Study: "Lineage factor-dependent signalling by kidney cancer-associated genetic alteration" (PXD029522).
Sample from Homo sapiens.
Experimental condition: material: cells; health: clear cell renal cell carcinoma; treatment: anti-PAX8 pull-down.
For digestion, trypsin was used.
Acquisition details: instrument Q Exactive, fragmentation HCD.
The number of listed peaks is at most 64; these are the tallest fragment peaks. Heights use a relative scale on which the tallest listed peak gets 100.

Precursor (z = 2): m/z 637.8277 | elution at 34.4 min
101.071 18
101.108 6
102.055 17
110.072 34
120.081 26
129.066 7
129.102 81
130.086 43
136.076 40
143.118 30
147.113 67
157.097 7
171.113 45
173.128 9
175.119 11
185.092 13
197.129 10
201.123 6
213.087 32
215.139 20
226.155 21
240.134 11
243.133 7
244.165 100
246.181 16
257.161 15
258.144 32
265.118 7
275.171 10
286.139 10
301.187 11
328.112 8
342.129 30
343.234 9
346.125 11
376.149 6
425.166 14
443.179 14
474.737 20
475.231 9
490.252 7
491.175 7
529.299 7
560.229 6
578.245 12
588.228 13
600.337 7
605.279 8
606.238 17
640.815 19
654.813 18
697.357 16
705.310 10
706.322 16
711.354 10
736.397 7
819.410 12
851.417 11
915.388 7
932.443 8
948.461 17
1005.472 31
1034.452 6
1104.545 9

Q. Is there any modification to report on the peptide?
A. No.

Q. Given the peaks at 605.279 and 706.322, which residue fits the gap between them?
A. The interval measures 101.043 and matches threonine (T), residue mass 101.048.

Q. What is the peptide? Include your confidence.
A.
1) VAVGELTDEDVK: confident

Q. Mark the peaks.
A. 147.113 = y1+, 246.181 = y2+, 490.252 = y4+, 605.279 = y5+, 706.322 = y6+, 819.410 = y7+, 948.461 = y8+, 1005.472 = y9+, 1104.545 = y10+, 171.113 = b2+, 129.102 = y1-H2O+, 130.086 = y1-NH3+, 143.118 = a2+, 286.139 = internal VGE, 328.112 = internal TDE-H2O, 346.125 = internal TDE, 101.108 = immonium K, 102.055 = immonium E